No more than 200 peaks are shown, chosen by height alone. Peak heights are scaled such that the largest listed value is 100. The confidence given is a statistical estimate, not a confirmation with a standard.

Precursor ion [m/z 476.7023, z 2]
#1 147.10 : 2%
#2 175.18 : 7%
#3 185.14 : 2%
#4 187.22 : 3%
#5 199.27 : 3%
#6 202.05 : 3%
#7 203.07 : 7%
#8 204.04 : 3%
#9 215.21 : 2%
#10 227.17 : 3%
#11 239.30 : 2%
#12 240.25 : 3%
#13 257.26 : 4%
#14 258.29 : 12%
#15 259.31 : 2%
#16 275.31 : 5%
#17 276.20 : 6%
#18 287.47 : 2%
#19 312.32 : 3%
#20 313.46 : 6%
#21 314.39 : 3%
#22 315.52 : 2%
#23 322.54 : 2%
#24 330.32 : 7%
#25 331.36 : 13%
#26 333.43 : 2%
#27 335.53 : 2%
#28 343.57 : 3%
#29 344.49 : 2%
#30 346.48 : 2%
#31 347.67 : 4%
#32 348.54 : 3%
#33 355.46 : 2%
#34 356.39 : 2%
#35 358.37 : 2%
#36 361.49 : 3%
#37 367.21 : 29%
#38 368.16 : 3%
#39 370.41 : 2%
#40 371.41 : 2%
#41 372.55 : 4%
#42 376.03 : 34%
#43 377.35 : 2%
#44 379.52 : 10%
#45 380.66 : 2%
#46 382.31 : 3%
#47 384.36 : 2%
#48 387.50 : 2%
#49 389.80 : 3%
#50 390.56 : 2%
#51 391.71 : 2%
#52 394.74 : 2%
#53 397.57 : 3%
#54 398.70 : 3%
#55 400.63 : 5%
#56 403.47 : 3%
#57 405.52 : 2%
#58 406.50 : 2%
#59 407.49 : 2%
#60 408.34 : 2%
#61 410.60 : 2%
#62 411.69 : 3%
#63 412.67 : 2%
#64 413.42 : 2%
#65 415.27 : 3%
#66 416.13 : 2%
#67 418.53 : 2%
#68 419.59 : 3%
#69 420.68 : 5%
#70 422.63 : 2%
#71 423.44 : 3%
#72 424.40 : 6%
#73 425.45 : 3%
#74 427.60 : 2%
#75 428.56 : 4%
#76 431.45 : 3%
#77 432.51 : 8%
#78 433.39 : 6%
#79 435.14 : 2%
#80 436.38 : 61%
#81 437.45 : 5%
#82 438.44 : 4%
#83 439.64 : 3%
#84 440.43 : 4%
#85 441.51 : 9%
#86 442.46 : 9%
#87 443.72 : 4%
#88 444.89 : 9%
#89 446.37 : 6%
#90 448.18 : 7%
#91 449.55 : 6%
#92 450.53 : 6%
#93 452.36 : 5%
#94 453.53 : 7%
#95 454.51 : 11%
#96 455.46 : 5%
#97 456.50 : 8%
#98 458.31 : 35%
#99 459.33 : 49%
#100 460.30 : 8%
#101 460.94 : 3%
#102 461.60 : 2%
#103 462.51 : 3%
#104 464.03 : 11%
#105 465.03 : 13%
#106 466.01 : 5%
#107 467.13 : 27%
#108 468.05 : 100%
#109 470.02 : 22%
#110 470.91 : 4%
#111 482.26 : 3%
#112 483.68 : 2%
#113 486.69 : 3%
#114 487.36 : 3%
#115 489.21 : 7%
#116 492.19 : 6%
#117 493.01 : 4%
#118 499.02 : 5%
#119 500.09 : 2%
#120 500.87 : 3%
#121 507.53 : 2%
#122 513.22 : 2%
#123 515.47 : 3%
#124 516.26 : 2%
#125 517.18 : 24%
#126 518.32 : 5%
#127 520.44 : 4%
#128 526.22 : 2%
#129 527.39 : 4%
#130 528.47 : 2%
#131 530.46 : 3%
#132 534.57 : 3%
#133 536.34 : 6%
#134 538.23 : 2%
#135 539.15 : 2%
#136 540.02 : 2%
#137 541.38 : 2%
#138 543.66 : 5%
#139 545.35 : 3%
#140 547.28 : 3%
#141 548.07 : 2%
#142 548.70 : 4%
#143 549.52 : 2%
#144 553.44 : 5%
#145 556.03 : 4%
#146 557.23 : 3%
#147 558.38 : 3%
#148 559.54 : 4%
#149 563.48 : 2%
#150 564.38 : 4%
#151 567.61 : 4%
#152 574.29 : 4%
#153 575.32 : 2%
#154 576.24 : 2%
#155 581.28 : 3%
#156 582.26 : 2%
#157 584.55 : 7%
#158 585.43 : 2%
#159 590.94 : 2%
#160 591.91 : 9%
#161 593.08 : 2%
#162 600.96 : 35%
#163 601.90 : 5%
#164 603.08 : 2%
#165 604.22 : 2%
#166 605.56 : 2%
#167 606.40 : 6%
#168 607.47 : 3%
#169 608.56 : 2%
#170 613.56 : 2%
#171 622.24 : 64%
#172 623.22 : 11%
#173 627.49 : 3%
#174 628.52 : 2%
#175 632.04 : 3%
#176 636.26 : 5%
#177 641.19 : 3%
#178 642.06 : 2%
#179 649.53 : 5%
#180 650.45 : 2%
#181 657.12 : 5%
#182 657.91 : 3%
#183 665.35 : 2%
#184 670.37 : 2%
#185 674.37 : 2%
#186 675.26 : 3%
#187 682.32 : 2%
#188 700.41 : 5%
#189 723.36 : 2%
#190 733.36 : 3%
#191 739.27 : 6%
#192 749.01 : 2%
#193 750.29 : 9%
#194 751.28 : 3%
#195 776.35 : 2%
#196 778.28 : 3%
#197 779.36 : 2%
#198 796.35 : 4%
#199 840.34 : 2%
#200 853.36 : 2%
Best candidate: SDQWGGM(ox)R (very strong, 98%)
Modifications: oxidation on M7
From protein: Cytochrome b-c1 complex subunit 8 (BEMITA_LOCUS290, A0A9N9ZW51)
Position in protein: 10-17
Measured neutral mass: 951.390 Da
Interpreted peaks: 331.36 (b3), 376.03 (y6++), 436.38 (y4), 437.45 (y4 isotope), 468.05 (precursor-H2O++), 517.18 (b4), 518.32 (b4 isotope), 574.29 (b5), 622.24 (y5), 623.22 (y5 isotope), 750.29 (y6), 751.28 (y6 isotope)

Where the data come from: This sample is of Bemisia tabaci origin. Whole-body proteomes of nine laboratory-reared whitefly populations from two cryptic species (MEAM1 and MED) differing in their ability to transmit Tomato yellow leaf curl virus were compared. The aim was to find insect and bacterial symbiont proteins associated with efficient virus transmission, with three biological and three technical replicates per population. The proteins had been digested by trypsin. Note that the instrument was LTQ Orbitrap Velos. Fragment masses are of low resolution, good to about 0.5 m/z.